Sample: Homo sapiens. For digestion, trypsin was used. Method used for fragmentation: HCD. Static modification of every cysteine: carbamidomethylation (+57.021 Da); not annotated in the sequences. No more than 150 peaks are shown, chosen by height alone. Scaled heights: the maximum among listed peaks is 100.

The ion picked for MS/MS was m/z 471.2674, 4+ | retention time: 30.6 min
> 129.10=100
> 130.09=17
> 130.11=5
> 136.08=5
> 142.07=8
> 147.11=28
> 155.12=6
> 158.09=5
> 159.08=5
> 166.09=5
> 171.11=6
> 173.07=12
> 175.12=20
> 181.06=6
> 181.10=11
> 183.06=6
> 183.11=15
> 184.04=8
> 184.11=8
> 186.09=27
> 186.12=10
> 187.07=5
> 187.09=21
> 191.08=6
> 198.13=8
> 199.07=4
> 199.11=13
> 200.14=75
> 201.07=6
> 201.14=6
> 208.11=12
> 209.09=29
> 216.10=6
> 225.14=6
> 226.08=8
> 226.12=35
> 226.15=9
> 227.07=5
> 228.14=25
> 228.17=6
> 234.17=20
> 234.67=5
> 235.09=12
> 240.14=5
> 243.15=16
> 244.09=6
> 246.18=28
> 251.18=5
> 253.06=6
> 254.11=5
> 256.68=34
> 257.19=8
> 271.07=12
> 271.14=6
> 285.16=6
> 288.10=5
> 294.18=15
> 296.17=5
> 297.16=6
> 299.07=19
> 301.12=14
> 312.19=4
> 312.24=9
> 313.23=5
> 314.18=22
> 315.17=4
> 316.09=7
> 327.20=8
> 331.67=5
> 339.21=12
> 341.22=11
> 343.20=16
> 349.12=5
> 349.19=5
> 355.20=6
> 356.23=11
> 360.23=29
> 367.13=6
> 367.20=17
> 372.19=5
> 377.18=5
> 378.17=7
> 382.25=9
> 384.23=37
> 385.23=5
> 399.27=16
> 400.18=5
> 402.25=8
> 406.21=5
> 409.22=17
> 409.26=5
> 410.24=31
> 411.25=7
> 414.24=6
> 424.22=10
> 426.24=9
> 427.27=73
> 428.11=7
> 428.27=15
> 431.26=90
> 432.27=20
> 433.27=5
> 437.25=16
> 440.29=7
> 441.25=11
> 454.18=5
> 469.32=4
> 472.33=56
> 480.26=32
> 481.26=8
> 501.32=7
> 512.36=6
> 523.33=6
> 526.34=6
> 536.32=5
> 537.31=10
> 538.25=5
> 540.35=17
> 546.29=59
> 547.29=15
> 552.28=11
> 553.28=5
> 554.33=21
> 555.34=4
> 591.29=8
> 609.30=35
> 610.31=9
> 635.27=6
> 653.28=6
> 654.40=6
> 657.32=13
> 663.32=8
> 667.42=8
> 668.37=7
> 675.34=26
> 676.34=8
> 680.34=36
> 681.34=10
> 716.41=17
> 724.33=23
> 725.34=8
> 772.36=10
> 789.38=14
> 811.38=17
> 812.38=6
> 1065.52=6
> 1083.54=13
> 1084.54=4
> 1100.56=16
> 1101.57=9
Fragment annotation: {"147.11": "y1", "246.18": "y2", "360.23": "y3", "431.26": "y4", "546.29": "y5", "675.34": "y6", "789.38": "y7", "1100.56": "y10", "200.14": "b2", "314.18": "b3", "427.27": "b4", "540.35": "b5", "654.40": "b6", "129.10": "y1-18", "130.09": "y1-17", "228.17": "y2-18", "343.20": "y3-17", "414.24": "y4-17", "657.32": "y6-18", "772.36": "y7-17", "1083.54": "y10-17", "183.11": "b2-17", "296.17": "b3-18", "297.16": "b3-17", "409.26": "b4-18", "410.24": "b4-17", "523.33": "b5-17", "399.27": "a4", "512.36": "a5", "285.16": "internal ANV", "294.18": "internal PTI-18", "301.12": "internal DAN", "312.19": "internal PTI", "327.20": "internal KPT", "341.22": "internal NII", "356.23": "internal KNI", "400.18": "internal DANV", "426.24": "internal PTIN", "440.29": "internal KPTI", "441.25": "internal NKPT", "469.32": "internal KNII", "130.11": "y1-18 iso1", "201.14": "b2 iso1", "411.25": "b4-17 iso1", "428.27": "b4 iso1", "432.27": "y4 iso1", "433.27": "y4 iso2", "547.29": "y5 iso1", "676.34": "y6 iso1", "1084.54": "y10-17 iso1", "1101.57": "y10 iso1"}
Match: AKNIINKPTINEDANVK
Probability: 0.99
Competing matches: none found
Formula: C81H140N24O27
Explained intensity: 46%
Neutral mass: 1881.040 Da
Order taken from the database: A1-K2, P8-I10